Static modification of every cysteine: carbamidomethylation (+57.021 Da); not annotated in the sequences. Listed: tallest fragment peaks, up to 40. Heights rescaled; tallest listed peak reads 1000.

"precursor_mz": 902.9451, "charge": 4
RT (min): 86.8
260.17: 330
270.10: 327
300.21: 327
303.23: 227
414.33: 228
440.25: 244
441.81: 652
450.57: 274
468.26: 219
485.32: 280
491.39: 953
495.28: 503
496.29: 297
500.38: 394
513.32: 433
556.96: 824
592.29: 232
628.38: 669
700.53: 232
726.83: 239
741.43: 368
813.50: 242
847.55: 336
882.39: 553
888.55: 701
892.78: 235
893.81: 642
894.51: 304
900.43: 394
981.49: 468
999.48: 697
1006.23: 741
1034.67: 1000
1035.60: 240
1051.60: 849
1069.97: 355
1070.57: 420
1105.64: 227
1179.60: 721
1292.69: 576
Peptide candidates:
1. TPQAGTGEASVIADTAAGPETLNVEDHEPTLFELK (confidence 0.90)
Modified residues: none
Molecular formula: C156H246N40O58
Calculated monoisotopic mass: 3607.7530 Da
Share of listed intensity explained: 34%
Cleavages seen: 11 of 34
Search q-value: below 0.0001
Organism: Salmonella phage
Neutral mass: 3607.751 Da
Order not shown by the fragments: T1-A9, I12-A13, D14-T15, P19-E20, T21-E28, P29-E33, L34-K35
Ions assigned:
m/z 260.17: y2
m/z 847.55: y7
m/z 892.78: y15²⁺
m/z 1006.23: y17²⁺
m/z 1034.67: y18²⁺
m/z 1069.97: y19²⁺
m/z 1105.64: y20²⁺
m/z 813.50: b9
m/z 900.43: b10
m/z 999.48: b11
m/z 592.29: b13²⁺
m/z 700.53: b15²⁺
m/z 882.39: b10-H2O
m/z 981.49: b11-H2O

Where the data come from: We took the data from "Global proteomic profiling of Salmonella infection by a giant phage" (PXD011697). The sample was prepared from Salmonella phage SPN3US. The sample: material: cells; medium: M9CA medium with glucose. Cleavage enzyme: trypsin. The experiment used Orbitrap Fusion Lumos as its mass spectrometer. Fragment m/z values are accurate only to about 0.5.